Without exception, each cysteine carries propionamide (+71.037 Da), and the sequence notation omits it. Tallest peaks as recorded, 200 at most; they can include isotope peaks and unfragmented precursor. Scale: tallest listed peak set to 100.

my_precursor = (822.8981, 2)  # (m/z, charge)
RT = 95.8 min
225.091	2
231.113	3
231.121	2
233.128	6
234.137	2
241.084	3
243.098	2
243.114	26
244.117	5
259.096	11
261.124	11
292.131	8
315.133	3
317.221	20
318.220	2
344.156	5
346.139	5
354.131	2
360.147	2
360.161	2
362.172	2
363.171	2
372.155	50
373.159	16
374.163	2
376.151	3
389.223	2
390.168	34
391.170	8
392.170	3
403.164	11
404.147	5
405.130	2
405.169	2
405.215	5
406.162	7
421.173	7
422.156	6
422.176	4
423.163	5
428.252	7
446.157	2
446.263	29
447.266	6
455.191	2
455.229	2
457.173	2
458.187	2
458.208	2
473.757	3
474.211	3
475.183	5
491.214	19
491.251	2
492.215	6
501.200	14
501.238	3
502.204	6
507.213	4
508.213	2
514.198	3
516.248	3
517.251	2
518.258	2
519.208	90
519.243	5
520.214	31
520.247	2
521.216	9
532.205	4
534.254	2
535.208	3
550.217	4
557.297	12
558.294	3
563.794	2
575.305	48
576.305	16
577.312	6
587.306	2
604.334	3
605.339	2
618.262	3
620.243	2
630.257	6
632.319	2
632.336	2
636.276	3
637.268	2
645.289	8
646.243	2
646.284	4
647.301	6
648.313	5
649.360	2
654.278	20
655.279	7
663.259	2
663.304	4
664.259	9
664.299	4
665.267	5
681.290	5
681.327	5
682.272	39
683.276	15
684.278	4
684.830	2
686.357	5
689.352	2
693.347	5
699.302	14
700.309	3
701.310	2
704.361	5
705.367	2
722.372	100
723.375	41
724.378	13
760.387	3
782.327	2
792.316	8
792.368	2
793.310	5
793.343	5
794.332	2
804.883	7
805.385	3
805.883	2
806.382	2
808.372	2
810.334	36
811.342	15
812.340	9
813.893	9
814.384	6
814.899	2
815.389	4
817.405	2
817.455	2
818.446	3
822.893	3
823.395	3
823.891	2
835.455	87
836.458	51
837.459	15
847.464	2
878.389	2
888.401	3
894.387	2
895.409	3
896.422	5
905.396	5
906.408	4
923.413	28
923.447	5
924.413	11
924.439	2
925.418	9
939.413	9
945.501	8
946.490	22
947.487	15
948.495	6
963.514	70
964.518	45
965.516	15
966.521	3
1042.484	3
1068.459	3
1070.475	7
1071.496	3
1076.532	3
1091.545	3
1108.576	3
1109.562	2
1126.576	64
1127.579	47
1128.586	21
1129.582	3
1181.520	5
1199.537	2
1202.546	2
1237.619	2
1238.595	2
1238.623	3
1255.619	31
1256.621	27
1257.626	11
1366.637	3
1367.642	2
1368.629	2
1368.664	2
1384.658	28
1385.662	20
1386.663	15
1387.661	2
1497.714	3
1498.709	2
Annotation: y7 = 963.514; y10 +EEF = 1368.664; y10++ = 684.830; y11 +E = 1497.714; b3 +FEE = 406.162; b4 +E = 535.208; b5 +F = 682.272; b7 +IK = 923.447; y7-H2O = 945.501; y7-NH3 = 946.490; y7-NH3++ = 473.757; b5-H2O = 664.259; b8-NH3++ = 519.243; a5 = 654.278; parent-H2O++ = 813.893; parent-NH3++ = 814.384; parent++ = 822.893; a5 M+1 = 655.279; b5-H2O M+1 = 665.267; b5 M+1 = 683.276; b5 M+2 = 684.278; parent++ M+1 = 823.395; parent++ M+2 = 823.891; y7-NH3 M+1 = 947.487; y7-NH3 M+2 = 948.495; y7 M+1 = 964.518; y7 M+2 = 965.516; y7 M+3 = 966.521; y11 M+1 = 1498.709
Candidate: FEEEFIKMRMER
How sure: very likely
Alternatives: none
Modified residues: none; Backbone bonds with an ion: 6 of 11; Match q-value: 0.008; Protein match: Sorting nexin-9 (SNX9, Q9Y5X1); Position in protein: 319-330; Protein's organism: Homo sapiens; Precursor neutral mass: 1643.782 Da

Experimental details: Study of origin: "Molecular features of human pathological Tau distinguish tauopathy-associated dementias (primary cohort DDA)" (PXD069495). Derived from Homo sapiens. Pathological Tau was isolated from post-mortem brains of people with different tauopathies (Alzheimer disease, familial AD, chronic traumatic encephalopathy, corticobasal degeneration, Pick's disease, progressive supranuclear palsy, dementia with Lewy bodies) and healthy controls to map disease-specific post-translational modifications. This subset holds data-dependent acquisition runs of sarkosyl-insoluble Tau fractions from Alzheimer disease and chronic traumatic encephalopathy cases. The protease used was trypsin. Measured on timsTOF Pro.